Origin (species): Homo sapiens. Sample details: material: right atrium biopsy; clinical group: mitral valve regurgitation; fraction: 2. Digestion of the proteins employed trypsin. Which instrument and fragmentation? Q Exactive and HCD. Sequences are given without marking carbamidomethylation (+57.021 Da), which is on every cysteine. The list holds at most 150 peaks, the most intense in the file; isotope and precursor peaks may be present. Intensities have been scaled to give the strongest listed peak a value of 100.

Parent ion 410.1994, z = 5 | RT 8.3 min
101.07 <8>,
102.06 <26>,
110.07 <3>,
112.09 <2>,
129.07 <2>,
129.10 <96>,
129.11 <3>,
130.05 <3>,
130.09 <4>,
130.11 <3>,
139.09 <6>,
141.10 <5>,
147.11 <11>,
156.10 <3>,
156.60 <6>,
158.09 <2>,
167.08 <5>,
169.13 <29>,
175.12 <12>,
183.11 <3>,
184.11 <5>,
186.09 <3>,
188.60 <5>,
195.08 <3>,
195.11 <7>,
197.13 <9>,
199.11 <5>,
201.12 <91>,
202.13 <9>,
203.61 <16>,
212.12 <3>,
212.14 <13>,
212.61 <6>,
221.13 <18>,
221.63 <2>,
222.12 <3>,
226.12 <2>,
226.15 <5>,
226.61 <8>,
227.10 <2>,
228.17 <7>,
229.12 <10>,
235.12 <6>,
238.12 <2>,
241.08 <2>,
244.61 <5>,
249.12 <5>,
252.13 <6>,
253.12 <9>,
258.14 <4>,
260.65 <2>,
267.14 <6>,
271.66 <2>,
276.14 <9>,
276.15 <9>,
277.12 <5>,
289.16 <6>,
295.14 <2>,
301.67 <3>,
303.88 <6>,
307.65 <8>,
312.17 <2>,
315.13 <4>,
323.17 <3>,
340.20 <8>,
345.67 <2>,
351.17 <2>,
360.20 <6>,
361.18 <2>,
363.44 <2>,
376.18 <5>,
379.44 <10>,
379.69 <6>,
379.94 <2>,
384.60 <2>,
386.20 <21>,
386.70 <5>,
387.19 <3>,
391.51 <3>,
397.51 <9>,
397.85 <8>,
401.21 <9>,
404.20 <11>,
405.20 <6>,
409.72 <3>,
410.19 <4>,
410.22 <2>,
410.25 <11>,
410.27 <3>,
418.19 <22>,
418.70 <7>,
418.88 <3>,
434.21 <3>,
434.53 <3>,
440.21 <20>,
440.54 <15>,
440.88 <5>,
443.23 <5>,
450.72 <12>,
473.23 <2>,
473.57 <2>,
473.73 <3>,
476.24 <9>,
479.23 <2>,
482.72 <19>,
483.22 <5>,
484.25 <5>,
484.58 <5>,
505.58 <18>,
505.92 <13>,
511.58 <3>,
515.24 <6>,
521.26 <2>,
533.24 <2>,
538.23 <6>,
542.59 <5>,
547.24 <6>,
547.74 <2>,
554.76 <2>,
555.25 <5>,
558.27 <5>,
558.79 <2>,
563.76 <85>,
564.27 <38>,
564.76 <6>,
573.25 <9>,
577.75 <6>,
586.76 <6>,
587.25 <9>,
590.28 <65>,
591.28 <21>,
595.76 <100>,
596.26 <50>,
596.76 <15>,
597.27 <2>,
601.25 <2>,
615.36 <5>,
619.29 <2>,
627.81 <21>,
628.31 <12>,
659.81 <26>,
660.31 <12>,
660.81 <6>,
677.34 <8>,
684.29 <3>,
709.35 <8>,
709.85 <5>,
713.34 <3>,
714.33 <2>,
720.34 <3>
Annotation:
y1+ +R: 175.12
y2+ +N: 289.16
y3+ +A: 360.20
y7++: 418.19
y8++ +E: 482.72
y9++ +E: 547.24
y10++ +P: 595.76
y10+++: 397.51
y11++ +K: 659.81
y11+++: 440.21
y12++ +V: 709.35
y12+++: 473.23
y13+++ +P: 505.58
b2+ +M(ox)K: 276.14
b3+ +Q: 404.20
b4+ +E: 533.24
y1-NH3+: 158.09
y4-CH4SO+: 443.23
y7-CH4SO++: 386.20
y8-CH4SO++: 450.72
y9-CH4SO++: 515.24
y9-H2O++: 538.23
y10-CH4SO++: 563.76
y10-H2O++: 586.76
y10-NH3++: 587.25
y11-CH4SO++: 627.81
y12-CH4SO++: 677.34
b2-CH4SO+: 212.14
b3-CH4SO+: 340.20
PEEGRD internal: 684.29
imm(Q): 101.07
imm(E): 102.06
imm(R-NH3): 112.09
y7-CH4SO++ 13C: 386.70
y10+++ 13C: 397.85
b3+ 13C: 405.20
y7++ 13C: 418.70
y11+++ 13C: 440.54
y11+++ 13C2: 440.88
y12+++ 13C: 473.57
y8++ 13C: 483.22
y13+++ 13C: 505.92
y9++ 13C: 547.74
y10-CH4SO++ 13C: 564.27
y10-CH4SO++ 13C2: 564.76
y10++ 13C: 596.26
y10++ 13C2: 596.76
y11-CH4SO++ 13C: 628.31
y11++ 13C: 660.31
y11++ 13C2: 660.81
y12++ 13C: 709.85
Best match: M(ox)KQEPVKPEEGRDM(ox)ANR (99%)
Modifications: oxidation on M1 and oxidation on M14; Intensity explained: 50%; Backbone bonds with an ion: 12 of 16; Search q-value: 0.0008; Protein match: Transforming protein RhoA (RHOA, P61586); Residues: 134-150; Measured neutral mass: 2045.961 Da